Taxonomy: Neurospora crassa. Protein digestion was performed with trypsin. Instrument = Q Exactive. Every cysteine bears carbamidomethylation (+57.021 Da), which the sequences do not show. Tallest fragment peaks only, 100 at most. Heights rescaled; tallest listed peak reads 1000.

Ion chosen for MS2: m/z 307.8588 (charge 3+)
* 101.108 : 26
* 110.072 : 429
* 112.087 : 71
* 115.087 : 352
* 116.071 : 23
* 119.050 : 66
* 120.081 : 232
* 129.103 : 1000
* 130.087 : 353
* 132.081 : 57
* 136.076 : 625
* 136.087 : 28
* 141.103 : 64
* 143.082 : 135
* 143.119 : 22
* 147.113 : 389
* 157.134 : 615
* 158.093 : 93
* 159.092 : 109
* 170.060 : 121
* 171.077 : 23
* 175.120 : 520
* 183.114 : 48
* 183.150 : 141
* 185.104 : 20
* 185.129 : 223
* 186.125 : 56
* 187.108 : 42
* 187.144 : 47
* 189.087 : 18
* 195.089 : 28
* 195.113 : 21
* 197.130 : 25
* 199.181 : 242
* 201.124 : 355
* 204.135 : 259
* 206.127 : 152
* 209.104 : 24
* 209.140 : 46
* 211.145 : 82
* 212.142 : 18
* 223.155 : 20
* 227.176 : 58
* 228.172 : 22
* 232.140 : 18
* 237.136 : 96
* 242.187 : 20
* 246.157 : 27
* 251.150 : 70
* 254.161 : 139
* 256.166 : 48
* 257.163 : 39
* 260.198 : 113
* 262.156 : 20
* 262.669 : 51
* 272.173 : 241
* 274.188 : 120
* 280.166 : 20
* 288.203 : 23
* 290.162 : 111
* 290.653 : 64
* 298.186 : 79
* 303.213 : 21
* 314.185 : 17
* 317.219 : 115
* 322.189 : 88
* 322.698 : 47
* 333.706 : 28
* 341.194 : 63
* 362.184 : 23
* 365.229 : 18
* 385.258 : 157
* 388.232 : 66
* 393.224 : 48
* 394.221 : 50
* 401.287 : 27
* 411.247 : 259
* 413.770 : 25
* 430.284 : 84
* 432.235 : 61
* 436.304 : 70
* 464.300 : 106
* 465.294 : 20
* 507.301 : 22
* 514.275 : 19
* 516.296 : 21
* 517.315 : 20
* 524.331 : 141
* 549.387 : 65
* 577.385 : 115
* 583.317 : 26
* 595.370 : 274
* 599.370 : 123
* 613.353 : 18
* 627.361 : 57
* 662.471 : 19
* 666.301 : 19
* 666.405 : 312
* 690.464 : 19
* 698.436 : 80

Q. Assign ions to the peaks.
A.
110.072: H immonium
112.087: R-NH3 immonium
115.087: a2
143.082: b2
158.093: y1-NH3
175.120: y1
206.127: y3²⁺
228.172: a3
256.166: b3
257.163: y2-NH3
262.669: y4²⁺
274.188: y2
298.186: y5²⁺
322.189: ALH internal
333.706: y6²⁺
393.224: AALH internal
394.221: y3-NH3
411.247: y3
507.301: y4-NH3
524.331: y4
595.370: y5
666.405: y6

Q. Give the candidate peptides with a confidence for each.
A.
- AALAALHVR 99%

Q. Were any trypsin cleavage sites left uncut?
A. No missed cleavages.

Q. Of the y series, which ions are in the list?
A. y1, y2, y3, y4, y5 and y6.

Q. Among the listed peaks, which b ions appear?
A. b2 and b3.